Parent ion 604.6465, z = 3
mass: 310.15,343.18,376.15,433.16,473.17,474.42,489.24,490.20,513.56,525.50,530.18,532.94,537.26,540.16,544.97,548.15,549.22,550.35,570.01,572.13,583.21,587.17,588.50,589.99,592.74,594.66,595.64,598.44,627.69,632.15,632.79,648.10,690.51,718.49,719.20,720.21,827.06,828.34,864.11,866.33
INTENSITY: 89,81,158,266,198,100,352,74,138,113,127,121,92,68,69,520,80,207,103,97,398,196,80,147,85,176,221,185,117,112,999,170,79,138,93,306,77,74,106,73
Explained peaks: y1 +K[TMT6plex] (376.15), y2 +G (433.16), y3 +D (548.15), b7 2+ (525.50), b8 2+ +D (583.21), b9 2+ +V (632.79), b10 2+ +D (690.51), b11 2+ +G (719.20), y3-H2O (530.18), y3 isotope (549.22)
Interpretation: [TMT6plex]-DLC[Carbamidomethyl]FVGEDVDGK[TMT6plex] [very likely]
Monoisotopic mass: 1810.9177 Da
Intensity explained: 41%
Cleavages seen: 5 of 11
Source protein: CTP synthase 2 (Ctps2, P70303)
Protein's organism: Mus musculus
Measured neutral mass: 1810.918 Da
Order taken from the database: D1-E7

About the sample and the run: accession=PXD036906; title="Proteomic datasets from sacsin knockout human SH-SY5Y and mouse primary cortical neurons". This one is from Mus musculus. The enzyme used for digestion was trypsin. Precursor fragmentation: CID. The fragment scans are low resolution (about ±0.5 m/z).